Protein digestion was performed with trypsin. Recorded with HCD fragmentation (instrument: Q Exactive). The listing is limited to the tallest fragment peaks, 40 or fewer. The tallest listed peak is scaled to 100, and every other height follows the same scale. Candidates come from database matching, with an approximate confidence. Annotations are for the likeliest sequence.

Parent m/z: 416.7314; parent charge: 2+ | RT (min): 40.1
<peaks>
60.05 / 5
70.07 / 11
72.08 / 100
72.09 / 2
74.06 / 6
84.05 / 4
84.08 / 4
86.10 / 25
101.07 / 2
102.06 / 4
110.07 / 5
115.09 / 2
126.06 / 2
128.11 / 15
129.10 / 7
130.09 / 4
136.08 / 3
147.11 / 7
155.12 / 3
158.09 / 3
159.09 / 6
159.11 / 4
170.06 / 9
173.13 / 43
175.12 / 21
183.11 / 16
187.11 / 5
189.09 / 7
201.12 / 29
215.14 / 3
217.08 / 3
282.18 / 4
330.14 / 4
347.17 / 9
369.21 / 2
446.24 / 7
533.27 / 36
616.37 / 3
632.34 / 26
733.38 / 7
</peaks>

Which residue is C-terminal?
Arginine, R.

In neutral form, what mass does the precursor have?
The expression (m/z − 1.00728) × 2 evaluates to 831.448 Da.

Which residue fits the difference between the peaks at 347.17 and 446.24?
It works out to 99.07, which fits valine (V) (residue mass 99.07).

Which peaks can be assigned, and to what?
| m/z | ion |
|---|---|
| 175.12 | y1 +R |
| 347.17 | y3 +GD |
| 446.24 | y4 +V |
| 533.27 | y5 +S |
| 632.34 | y6 +V |
| 733.38 | y7 +T |
| 201.12 | b2 +VT |
| 158.09 | y1-NH3 |
| 330.14 | y3-NH3 |
| 183.11 | b2-H2O |
| 282.18 | b3-H2O |
| 369.21 | b4-H2O |
| 173.13 | a2 |
| 159.11 | internal VS-CO |
| 187.11 | internal VS |
| 60.05 | Imm-S |
| 72.08 | Imm-V |
| 74.06 | Imm-T |

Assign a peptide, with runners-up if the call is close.
VTVSVGDR
Confidence: very high
Other contenders: none in contention